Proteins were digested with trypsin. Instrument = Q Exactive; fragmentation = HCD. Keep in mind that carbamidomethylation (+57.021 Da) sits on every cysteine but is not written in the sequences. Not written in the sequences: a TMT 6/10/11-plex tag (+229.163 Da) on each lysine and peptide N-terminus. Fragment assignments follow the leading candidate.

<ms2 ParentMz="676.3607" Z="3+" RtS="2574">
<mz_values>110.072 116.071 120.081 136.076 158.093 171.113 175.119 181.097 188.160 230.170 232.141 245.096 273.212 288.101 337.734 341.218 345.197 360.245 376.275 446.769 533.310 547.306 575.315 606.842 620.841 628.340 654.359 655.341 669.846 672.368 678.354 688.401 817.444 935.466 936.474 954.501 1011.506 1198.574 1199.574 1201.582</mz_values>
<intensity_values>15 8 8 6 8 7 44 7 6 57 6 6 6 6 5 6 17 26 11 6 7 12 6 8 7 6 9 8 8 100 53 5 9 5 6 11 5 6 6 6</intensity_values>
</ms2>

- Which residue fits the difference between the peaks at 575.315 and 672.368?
  The step is 97.053; proline (P) has residue mass 97.053 and matches it.

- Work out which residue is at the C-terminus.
  Arginine, written R.

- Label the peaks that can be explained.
  y1	175.119
y5	575.315
y6	672.368
b1	345.197
b3 2+	446.769
b5 2+	547.306
b6 2+	620.841
b7 2+	678.354
y1-NH3	158.093
y6-H2O	654.359
y6-NH3	655.341
b7-NH3 2+	669.846
int. GL	171.113
immonium F	120.081
cleaved tag	230.170

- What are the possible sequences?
  DKW[Trp->Kynurenin]SNFDPTGLER [0.90]

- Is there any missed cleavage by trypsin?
  Yes, 1; the enzyme did not cut after K2.

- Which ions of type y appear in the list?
  y1, y5 and y6.

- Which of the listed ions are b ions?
  b1, b3, b5, b6 and b7.

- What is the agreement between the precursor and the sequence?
  A theoretical m/z of 676.3581 puts the error at +3.8 ppm.